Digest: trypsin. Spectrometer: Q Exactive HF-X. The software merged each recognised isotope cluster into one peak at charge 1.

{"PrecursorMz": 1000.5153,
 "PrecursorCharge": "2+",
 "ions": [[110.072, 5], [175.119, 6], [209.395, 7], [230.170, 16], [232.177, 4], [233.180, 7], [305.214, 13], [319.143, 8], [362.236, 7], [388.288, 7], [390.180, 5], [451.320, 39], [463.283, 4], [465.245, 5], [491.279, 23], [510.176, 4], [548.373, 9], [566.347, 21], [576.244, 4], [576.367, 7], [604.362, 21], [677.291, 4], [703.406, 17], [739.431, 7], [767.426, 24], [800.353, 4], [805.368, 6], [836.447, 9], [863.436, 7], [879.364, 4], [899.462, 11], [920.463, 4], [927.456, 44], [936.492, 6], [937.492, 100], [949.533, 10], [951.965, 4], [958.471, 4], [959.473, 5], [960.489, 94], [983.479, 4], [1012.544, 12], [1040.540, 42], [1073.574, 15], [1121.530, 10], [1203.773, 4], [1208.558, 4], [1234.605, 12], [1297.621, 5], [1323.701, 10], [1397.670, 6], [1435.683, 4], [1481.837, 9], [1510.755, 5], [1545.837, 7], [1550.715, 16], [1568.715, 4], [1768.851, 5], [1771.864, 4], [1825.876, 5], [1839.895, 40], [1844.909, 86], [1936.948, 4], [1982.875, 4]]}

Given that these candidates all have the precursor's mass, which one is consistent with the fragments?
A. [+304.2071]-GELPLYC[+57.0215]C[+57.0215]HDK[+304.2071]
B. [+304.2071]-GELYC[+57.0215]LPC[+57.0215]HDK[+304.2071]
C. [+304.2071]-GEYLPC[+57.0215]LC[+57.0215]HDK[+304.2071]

Chosen: B ([+304.2071]-GELYC[+57.0215]LPC[+57.0215]HDK[+304.2071]). b and y ions matched: 8 for A, 13 for B and 8 for C.

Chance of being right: 99%
Peak labels: 451.320 [y1]; 566.347 [y2]; 703.406 [y3]; 863.436 [y4]; 960.489 [y5]; 1073.574 [y6]; 362.236 [b1]; 491.279 [b2]; 604.362 [b3]; 767.426 [b4]; 927.456 [b5]; 1040.540 [b6]; 1297.621 [b8]; 463.283 [a2]; 576.367 [a3]; 739.431 [a4]; 899.462 [a5]; 1012.544 [a6]; 510.176 [PC[+57.0215]HD internal]; 110.072 [Imm-H]; 305.214 [tag ion]